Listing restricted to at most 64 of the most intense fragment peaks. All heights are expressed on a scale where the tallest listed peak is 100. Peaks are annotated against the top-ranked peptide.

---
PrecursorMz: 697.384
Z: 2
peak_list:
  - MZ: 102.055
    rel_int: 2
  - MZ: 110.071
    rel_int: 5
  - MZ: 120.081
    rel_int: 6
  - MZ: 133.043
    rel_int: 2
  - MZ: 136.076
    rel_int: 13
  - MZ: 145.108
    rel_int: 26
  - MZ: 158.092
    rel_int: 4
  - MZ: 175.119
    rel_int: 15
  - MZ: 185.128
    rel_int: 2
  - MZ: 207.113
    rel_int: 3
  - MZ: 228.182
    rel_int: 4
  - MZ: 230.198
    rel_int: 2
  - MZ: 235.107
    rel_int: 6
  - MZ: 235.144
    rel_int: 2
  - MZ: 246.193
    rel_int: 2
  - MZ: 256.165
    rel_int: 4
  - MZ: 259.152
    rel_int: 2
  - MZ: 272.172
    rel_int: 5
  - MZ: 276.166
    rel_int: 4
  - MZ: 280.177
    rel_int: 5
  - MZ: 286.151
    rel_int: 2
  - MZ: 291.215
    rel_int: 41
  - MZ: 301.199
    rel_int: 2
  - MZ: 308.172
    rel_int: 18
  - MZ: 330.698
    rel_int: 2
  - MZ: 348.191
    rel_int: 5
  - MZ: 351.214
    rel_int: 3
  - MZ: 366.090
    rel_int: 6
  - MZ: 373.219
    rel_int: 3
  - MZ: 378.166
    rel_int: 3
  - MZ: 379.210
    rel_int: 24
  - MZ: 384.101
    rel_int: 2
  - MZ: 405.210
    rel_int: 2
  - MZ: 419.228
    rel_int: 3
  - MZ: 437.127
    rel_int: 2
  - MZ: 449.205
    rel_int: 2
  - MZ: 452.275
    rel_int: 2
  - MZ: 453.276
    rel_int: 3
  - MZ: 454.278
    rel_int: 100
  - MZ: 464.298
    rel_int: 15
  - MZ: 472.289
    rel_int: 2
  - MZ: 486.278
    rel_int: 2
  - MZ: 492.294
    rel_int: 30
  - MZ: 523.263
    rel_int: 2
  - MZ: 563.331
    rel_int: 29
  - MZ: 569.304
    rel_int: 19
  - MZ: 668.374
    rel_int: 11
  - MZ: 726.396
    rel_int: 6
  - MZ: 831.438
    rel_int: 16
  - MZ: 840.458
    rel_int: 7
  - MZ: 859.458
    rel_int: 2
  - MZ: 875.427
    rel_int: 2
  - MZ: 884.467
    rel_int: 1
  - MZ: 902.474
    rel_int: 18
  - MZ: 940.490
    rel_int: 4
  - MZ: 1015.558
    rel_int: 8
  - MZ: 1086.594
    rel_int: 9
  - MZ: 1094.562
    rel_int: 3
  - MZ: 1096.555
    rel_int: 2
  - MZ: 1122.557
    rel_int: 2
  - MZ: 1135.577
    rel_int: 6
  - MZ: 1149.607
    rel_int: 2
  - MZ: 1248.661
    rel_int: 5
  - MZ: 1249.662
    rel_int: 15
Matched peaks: y2 at 454.278 | y1 at 291.215 | b3 at 492.294 | b4 at 563.331 | cleaved tag at 145.108 | b2 at 379.210 | y3 at 569.304 | y6 at 902.474 | b1 at 308.172 | y5 at 831.438 | a3 at 464.298 | immonium Y at 136.076 | y4 at 668.374 | y8 at 1086.594 | y7 at 1015.558 | AY internal at 235.107 | b5 at 726.396 | LAY internal at 348.191 | a1 at 280.177 | b7 at 940.490 | ALA internal at 256.165 | ALAY internal at 419.228 | a2 at 351.214 | AY-CO internal at 207.113 | YVD internal at 378.166 | AYVD internal at 449.205 | AL internal at 185.128 | y6-H2O at 884.467
Sequence: [iTRAQ4plex]-YALAYVDYK[iTRAQ4plex], probability 99%
Modified residues: an iTRAQ 4-plex tag on the N-terminus and an iTRAQ 4-plex tag on K9
Theoretical neutral mass: 1392.7533 Da
Share of listed intensity explained: 76%
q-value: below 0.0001
Precursor neutral mass: 1392.753 Da
Stretches of unproven order: none

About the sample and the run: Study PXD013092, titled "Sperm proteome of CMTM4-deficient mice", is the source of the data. Species: Mus musculus. Conditions of this sample: material: sperm; itraq mix: Cmtm4 knockout and wild type. Enzymatic digestion was performed using trypsin. The instrument in this experiment was Q Exactive.